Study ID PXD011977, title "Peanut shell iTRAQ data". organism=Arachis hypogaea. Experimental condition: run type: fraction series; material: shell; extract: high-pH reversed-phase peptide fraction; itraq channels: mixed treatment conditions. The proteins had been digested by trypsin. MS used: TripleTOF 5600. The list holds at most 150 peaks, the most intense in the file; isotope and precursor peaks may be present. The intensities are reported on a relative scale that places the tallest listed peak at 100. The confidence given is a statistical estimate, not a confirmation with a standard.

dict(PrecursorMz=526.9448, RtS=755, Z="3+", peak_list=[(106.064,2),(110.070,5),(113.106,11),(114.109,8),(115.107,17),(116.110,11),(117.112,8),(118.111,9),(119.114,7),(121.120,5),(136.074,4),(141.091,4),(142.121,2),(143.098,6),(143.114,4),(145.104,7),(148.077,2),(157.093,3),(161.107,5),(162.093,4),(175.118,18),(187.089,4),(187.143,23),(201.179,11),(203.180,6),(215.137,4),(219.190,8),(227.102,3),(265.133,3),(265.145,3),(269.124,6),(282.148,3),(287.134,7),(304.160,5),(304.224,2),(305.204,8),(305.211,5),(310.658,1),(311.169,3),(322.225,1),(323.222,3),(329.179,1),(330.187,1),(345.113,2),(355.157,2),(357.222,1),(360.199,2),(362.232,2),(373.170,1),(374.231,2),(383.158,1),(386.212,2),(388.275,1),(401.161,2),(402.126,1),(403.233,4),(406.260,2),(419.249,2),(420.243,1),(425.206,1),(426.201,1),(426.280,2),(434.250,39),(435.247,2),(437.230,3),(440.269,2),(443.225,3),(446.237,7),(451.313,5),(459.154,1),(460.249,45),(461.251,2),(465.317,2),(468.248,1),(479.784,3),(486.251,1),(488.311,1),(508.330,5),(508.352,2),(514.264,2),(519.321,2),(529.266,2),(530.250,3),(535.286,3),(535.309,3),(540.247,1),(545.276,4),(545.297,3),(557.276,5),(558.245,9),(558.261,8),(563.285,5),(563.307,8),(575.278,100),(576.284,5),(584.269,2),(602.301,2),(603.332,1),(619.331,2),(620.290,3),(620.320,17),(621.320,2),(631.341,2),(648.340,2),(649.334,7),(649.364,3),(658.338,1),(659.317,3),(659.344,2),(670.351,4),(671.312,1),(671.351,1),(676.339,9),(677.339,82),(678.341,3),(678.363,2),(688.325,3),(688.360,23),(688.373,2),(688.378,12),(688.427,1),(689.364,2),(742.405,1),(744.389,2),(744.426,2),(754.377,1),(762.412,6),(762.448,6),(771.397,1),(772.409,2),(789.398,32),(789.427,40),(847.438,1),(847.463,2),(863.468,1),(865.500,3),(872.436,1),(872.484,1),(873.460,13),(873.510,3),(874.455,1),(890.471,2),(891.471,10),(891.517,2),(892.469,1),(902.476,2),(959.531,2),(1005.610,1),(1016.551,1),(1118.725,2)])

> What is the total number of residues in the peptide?
Length: 12 residues.

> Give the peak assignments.
y1 +R at 175.118; y2 +E at 304.160; y3 +V at 403.233; y4 +G at 460.249; y5 +N[Deamidated] at 575.278; y6 +I at 688.360; y7 +T at 789.398; y8 +I at 902.476; y9 +G at 959.531; y10 +G at 1016.551; b1 +[iTRAQ8plex]-E at 434.250; b2 +E at 563.307; b3 +G at 620.320; b4 +G at 677.339; b6 +IT at 891.471; y2-NH3 at 287.134; y4-NH3 at 443.225; y5-H2O at 557.276; y5-NH3 at 558.245; y6-H2O at 670.351; y7-H2O at 771.397; b2-H2O at 545.297; b3-H2O at 602.301; b4-H2O at 659.317; b5-H2O at 772.409; b6-H2O at 873.460; a1 at 406.260; a2 at 535.309; internal IT-CO at 187.143; internal IT at 215.137; internal GGIT at 329.179; whole tag at 305.211; reporter ion at 113.106; reporter ion at 114.109; reporter ion at 115.107; reporter ion at 116.110; reporter ion at 117.112; reporter ion at 118.111; reporter ion at 119.114; reporter ion at 121.120; y4 M+1 at 461.251; y5 M+1 at 576.284; b3 M+1 at 621.320; y6-H2O M+1 at 671.351; b4 M+1 at 678.341; b6-H2O M+1 at 874.455; b6 M+1 at 892.469

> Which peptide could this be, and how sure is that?
[iTRAQ8plex]-EEGGITIN[Deamidated]GVER
ID confidence: 99%

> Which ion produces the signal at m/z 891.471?
mz=891.471; ion=b6; description=the first 6 residues (EEGGIT), charge 1+

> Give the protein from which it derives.
Allene oxide synthase (Ahy_A10g046823, A0A445B0S3), residues 323 to 334; the same sequence is also encoded elsewhere (other genes: 1).

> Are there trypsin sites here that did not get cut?
Missed cleavages: none.

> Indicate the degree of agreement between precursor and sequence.
A theoretical m/z of 526.9474 puts the error at -4.9 ppm.